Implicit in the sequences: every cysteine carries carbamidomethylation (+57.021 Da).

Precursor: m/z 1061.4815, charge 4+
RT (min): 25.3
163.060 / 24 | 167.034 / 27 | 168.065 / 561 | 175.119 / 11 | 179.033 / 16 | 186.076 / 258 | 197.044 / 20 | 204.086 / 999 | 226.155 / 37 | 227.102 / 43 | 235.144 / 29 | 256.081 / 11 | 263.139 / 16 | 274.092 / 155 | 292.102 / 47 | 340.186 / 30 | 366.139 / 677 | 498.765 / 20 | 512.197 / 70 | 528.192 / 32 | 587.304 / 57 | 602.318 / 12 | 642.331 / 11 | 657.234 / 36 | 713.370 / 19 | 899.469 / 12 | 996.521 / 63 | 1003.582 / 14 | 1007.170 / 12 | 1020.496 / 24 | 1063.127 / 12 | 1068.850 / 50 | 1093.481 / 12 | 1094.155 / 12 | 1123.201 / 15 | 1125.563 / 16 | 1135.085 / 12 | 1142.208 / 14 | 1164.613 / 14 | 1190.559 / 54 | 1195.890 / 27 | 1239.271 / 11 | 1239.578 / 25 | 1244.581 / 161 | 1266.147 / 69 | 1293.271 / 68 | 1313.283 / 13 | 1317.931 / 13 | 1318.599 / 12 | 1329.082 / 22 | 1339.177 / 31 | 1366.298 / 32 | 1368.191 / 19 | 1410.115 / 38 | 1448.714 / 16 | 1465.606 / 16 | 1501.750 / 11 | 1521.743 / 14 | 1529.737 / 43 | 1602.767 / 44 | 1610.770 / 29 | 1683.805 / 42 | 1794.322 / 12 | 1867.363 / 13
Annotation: 204.09 [ox HexNAc], 366.14 [ox HexHexNAc], 168.07 [ox HexNAc-2H2O], 186.08 [ox HexNAc-H2O], 512.20 [ox HexHexNAcFuc], 1266.15 [Y1^2], 587.30 [y5], 227.10 [PE internal], 1529.74 [Y4^2], 226.16 [PK internal], 528.19 [ox Hex2HexNAc], 1339.18 [Y1+Fuc^2], 340.19 [PEL internal], 235.14 [a2], 1610.77 [Y5^2], 1448.71 [Y3^2], 263.14 [b2], 1164.61 [Y0^2], 602.32 [b5], 1501.75 [y14]
Possible identities:
* VYPELPKPSISSNNSKPVEDK, glycosylated (about 1915 Da of glycan, composition uncertain)	90%

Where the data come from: Protease for the digest: trypsin. The technique used to fragment the peptides was HCD.